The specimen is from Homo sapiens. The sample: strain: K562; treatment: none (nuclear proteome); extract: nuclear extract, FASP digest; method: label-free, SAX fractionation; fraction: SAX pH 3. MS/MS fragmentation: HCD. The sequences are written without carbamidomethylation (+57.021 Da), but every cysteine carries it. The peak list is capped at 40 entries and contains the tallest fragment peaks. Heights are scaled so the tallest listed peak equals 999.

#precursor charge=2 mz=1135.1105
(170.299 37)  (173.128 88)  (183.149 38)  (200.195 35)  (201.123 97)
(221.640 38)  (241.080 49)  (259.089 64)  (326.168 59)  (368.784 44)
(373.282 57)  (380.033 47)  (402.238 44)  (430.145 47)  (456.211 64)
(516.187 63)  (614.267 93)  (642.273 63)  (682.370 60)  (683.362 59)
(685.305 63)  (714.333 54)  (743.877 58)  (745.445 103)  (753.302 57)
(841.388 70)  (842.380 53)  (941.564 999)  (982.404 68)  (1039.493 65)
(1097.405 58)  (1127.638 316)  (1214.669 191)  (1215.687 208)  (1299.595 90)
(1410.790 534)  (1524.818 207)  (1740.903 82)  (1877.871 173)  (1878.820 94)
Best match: SLIGGTSENPVSWPVGSDLLLK
P(correct): 0.90
Chemical formula: C102H165N25O33
Precursor mass error: +2.8 ppm
Share of listed intensity explained: 60%
Bonds covered: 9 of 21
Protein match: Ankyrin repeat domain-containing protein 11 (ANKRD11, Q6UB99)
Residues: 1961-1982
Neutral mass: 2268.206 Da
Residues whose order the peaks leave open: S1-L2, I3-T6, S7-E8, P10-V11, P14-V15, G16-L19, L20-K22
Assignments:
(170.299 37)[?]  (173.128 88)[a(2)]  (183.149 38)[?]  (200.195 35)[?]  (201.123 97)[b(2)]
(221.640 38)[?]  (241.080 49)[?]  (259.089 64)[?]  (326.168 59)[?]  (368.784 44)[?]
(373.282 57)[y(3)]  (380.033 47)[?]  (402.238 44)[?]  (430.145 47)[?]  (456.211 64)[?]
(516.187 63)[?]  (614.267 93)[?]  (642.273 63)[?]  (682.370 60)[?]  (683.362 59)[?]
(685.305 63)[?]  (714.333 54)[?]  (743.877 58)[?]  (745.445 103)[y(7)]  (753.302 57)[?]
(841.388 70)[b(9)-H2O]  (842.380 53)[b(9)-NH3]  (941.564 999)[y(9)]  (982.404 68)[?]  (1039.493 65)[?]
(1097.405 58)[?]  (1127.638 316)[y(10)]  (1214.669 191)[y(11)]  (1215.687 208)[?]  (1299.595 90)[?]
(1410.790 534)[y(13)]  (1524.818 207)[y(14)]  (1740.903 82)[y(16)]  (1877.871 173)[?]  (1878.820 94)[?]